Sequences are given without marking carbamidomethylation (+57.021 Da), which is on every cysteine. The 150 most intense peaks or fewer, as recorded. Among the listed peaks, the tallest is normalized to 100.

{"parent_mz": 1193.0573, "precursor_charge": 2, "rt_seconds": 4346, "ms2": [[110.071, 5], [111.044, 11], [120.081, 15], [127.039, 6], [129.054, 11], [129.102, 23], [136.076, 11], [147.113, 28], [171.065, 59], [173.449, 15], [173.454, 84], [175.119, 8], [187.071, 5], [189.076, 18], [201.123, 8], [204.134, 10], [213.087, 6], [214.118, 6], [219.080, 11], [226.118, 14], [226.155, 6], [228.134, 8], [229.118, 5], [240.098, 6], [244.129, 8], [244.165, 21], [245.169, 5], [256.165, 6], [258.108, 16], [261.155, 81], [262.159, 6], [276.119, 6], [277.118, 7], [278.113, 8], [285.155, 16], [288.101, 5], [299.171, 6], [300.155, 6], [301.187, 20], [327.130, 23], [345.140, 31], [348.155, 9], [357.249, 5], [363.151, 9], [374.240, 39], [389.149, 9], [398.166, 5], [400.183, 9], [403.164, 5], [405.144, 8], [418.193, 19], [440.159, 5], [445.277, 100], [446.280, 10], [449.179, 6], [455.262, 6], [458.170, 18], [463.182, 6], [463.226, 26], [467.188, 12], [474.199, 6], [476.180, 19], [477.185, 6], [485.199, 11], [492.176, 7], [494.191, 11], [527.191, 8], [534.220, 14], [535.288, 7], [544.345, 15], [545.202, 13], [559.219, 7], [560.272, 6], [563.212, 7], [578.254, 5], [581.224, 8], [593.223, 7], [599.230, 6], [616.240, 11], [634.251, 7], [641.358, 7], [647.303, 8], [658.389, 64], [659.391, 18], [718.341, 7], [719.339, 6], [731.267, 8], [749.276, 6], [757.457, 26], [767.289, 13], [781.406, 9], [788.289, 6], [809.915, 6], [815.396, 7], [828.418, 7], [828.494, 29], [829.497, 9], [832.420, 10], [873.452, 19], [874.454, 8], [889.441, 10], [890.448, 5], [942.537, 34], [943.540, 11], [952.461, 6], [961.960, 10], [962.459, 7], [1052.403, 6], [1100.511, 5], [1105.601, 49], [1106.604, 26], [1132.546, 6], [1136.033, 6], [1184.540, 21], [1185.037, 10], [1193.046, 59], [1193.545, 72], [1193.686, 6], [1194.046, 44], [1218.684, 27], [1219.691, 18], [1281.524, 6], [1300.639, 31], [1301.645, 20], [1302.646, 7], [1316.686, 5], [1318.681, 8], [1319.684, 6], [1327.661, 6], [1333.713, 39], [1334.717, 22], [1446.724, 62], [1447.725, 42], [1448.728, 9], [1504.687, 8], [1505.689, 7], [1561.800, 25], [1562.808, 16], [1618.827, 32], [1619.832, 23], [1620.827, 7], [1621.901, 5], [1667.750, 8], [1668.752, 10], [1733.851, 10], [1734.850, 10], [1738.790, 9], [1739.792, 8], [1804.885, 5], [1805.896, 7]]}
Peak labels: y1-18 = 129.102; imm. Y = 136.076; y1 = 147.113; int(AD) = 187.071; int(N[+0.9840]L-28) = 201.123; int(VN) = 214.118; int(SM) = 219.080; int(IN) = 228.134; int(N[+0.9840]L) = 229.118; y2-17 = 244.129; b3-18 = 258.108; y2 = 261.155; y2 M+1 = 262.159; b3 = 276.119; int(YN) = 278.113; int(NAV) = 285.155; int(AIN) = 299.171; b4-18 = 345.140; b4 = 363.151; y3 = 374.240; int(MSAD) = 405.144; y4 = 445.277; y4 M+1 = 446.280; b5-18 = 476.180; b5-18 M+1 = 477.185; b5 = 494.191; y5 = 544.345; b6-18 = 563.212; b6 = 581.224; b7-18 = 634.251; y6-17 = 641.358; y6 = 658.389; y6 M+1 = 659.391; b8-18 = 749.276; y7 = 757.457; b8 = 767.289; y14^2 = 781.406; y15^2 = 809.915; y8 = 828.494; y8 M+1 = 829.497; y9 = 942.537; y9 M+1 = 943.540; b11 = 1052.403; y10 = 1105.601; y10 M+1 = 1106.604; prec-17^2 = 1184.540; prec-17^2 M+1 = 1185.037; y11 = 1218.684; y11 M+1 = 1219.691; y12-17 = 1316.686; y12 = 1333.713; y12 M+1 = 1334.717; y14 = 1561.800; y14 M+1 = 1562.808; y15 = 1618.827; y15 M+1 = 1619.832; y15 M+2 = 1620.827; y16 = 1733.851; y16 M+1 = 1734.850; y17 = 1804.885; y17 M+1 = 1805.896
Best hit: SSTSMSADGPMN[+0.9840]LYNAVNVAINK
Posterior probability: 99%
Other possibilities: -
Formula: C99H161N27O37S2
Intensity explained: 48%
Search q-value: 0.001
Taxon: Sulfurospirillum multivorans
Measured neutral mass: 2384.100 Da
Order not shown by the fragments: S1-T3, P10-M11

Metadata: Species listed for the study: Sulfurospirillum multivorans and Sulfurospirillum cavolei NBRC 109482. Conditions of this sample: material: cells; extract: crude extract, short SDS gel cleanup. The sample was digested using trypsin. The mass spectrometer used was Orbitrap Fusion, with HCD as the fragmentation method.